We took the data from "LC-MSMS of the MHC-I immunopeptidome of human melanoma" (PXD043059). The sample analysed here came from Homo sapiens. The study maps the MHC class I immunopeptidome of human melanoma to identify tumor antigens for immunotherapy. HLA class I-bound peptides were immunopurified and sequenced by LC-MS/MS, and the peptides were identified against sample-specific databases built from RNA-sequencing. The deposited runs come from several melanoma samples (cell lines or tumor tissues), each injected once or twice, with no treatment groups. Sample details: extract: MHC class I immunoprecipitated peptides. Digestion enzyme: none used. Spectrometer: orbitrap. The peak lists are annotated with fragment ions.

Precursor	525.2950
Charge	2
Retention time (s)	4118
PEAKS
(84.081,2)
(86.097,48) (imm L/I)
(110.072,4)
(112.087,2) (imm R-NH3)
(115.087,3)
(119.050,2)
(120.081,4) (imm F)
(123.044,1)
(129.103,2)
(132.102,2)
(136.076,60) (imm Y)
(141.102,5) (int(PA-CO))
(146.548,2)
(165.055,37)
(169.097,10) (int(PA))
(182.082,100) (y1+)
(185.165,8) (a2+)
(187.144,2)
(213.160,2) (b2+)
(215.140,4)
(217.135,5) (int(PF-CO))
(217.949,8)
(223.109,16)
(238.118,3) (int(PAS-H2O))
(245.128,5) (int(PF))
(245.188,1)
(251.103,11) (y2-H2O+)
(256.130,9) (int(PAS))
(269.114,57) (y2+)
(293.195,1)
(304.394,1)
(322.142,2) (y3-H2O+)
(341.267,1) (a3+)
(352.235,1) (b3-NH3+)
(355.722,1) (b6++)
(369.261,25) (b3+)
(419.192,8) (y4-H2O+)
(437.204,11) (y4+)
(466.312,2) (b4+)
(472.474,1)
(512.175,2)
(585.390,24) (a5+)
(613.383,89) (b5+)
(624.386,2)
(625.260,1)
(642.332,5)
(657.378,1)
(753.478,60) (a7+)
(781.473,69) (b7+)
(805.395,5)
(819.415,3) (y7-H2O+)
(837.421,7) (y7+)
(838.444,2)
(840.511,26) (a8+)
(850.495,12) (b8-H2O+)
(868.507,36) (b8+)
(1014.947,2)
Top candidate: VLRPFPASY
ID confidence: almost certain
Mods: none
Error: +4.6 ppm
Bond coverage: 7 of 8
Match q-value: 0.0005
From protein: Protein mono-ADP-ribosyltransferase PARP16 (PARP16, Q8N5Y8)
Protein positions: 39-47
Protein's organism: Homo sapiens